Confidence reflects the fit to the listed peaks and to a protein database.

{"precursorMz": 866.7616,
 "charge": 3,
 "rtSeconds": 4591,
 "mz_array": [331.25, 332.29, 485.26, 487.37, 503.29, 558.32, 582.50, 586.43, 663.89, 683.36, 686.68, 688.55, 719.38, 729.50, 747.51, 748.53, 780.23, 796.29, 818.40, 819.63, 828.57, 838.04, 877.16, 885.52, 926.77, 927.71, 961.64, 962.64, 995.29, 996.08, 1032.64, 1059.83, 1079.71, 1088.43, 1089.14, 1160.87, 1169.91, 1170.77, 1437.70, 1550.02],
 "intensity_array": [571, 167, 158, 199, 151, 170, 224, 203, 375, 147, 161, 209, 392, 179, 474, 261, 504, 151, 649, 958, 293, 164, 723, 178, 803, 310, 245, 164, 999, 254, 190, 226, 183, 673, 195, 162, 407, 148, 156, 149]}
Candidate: FLYGEHVDGTAFVIFGVQDGDRR
Confidence in the match: firm
PTMs: none
Chemical formula: C118H172N32O35
Calculated mass: 2597.2663 Da
Backbone bonds with an ion: 10 of 22
Fragment annotation:
331.25  y2
485.26  y4-H2O
503.29  y4
663.89  y18³⁺
729.50  b6-H2O or y6-NH3
747.51  b6
748.53  b6+i
780.23  y21³⁺
819.63  y15²⁺
828.57  b7-H2O or y7-NH3
877.16  y16²⁺
885.52  y8-NH3
926.77  y17²⁺
961.64  b8
962.64  b8+i
995.29  y18²⁺
1032.64  y9-NH3
1059.83  y19²⁺
1088.43  y20²⁺
1160.87  y21-H2O²⁺
1169.91  y21²⁺
1550.02  b14

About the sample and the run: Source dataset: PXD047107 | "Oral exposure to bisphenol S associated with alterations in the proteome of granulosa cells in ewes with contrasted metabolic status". Species sampled: Ovis aries. The study examines how chronic oral bisphenol S exposure (0 or 50 µg/kg/day) affects the granulosa cell proteome of ewes on restricted or well-fed diets, in a 2x2 design with 4 pooled biological replicates per group. Granulosa cells lysed in SDS buffer; 50 µg protein run on SDS-PAGE, cut into 4 strips, in-gel reduced, alkylated, trypsin digested, C18 cleaned; nanoLC (C18, 90 min gradient) on LTQ Orbitrap Velos Pro, positive DDA top-20 CID. Cleaved with trypsin. The data come from LTQ Orbitrap Velos. Expect fragment mass errors of up to 0.5 m/z.